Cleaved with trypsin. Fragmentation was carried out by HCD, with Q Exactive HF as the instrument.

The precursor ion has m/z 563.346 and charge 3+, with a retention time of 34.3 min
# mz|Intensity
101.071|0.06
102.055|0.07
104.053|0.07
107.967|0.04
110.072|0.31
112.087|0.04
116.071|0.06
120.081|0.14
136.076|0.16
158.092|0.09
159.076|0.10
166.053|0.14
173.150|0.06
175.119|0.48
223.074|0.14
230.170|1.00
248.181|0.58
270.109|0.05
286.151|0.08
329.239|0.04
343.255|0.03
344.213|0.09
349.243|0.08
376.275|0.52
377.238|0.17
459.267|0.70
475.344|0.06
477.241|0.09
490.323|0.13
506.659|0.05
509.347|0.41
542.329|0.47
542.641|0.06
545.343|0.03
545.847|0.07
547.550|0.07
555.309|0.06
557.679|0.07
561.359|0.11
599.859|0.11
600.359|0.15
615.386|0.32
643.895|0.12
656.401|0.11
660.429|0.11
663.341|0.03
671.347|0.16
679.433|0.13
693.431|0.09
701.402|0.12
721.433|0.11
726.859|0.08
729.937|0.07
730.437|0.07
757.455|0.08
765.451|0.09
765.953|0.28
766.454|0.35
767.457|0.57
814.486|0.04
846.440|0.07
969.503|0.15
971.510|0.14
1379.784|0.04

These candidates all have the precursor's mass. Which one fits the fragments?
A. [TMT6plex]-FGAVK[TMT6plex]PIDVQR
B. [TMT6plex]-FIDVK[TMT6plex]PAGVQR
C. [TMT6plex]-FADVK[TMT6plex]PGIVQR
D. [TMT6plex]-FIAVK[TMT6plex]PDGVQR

It is D, [TMT6plex]-FIAVK[TMT6plex]PDGVQR.

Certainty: 99%
Peak labels:
mz,ion
101.071,immonium Q
112.087,immonium R-17
120.081,immonium F
158.092,y1-17
175.119,y1
230.170,intact tag
270.109,internal PDG
286.151,y2-17
349.243,a1
377.238,b1
459.267,y4
490.323,b2
509.347,b5(2+)
561.359,b3
599.859,y9(2+)
600.359,y9(2+) iso1
615.386,b7(2+)
643.895,b8(2+)
656.401,y10(2+)
660.429,b4
671.347,y6
693.431,b9(2+)
757.455,b10(2+)